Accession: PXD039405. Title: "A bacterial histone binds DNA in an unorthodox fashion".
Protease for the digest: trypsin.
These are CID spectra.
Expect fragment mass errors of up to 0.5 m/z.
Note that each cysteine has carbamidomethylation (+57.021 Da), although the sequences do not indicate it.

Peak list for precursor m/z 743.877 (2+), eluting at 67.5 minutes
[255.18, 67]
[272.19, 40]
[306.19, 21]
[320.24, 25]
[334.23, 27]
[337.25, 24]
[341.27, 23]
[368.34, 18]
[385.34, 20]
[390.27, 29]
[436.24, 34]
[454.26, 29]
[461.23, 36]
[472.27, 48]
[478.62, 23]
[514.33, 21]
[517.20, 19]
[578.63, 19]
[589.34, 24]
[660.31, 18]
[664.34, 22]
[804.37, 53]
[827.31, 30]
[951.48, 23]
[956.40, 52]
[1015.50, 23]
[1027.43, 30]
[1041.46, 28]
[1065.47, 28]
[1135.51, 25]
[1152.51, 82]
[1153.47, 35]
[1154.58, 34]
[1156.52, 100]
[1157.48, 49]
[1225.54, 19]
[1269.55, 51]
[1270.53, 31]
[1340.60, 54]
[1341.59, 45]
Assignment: DRLSPEEEAELAK
Assignment confidence: 90%
PTMs: none
Formula: C62H103N17O25
Monoisotopic mass: 1485.7311 Da
Backbone bonds with an ion: 9 of 12
Protein's organism: Bdellovibrio bacteriovorus
Observed mass: 1485.739 Da
Ions assigned:
[255.18, 67] = b2-17
[272.19, 40] = b2
[306.19, 21] = none
[320.24, 25] = none
[334.23, 27] = none
[337.25, 24] = none
[341.27, 23] = none
[368.34, 18] = none
[385.34, 20] = b3
[390.27, 29] = none
[436.24, 34] = none
[454.26, 29] = b4-18
[461.23, 36] = none
[472.27, 48] = b4
[478.62, 23] = b8^2
[514.33, 21] = b9^2 or y5-17
[517.20, 19] = none
[578.63, 19] = b10^2
[589.34, 24] = none
[660.31, 18] = y6
[664.34, 22] = none
[804.37, 53] = none
[827.31, 30] = b7
[951.48, 23] = none
[956.40, 52] = b8
[1015.50, 23] = y9
[1027.43, 30] = b9
[1041.46, 28] = none
[1065.47, 28] = none
[1135.51, 25] = none
[1152.51, 82] = none
[1153.47, 35] = none
[1154.58, 34] = none
[1156.52, 100] = b10
[1157.48, 49] = b10 isotope
[1225.54, 19] = none
[1269.55, 51] = b11
[1270.53, 31] = b11 isotope
[1340.60, 54] = b12
[1341.59, 45] = b12 isotope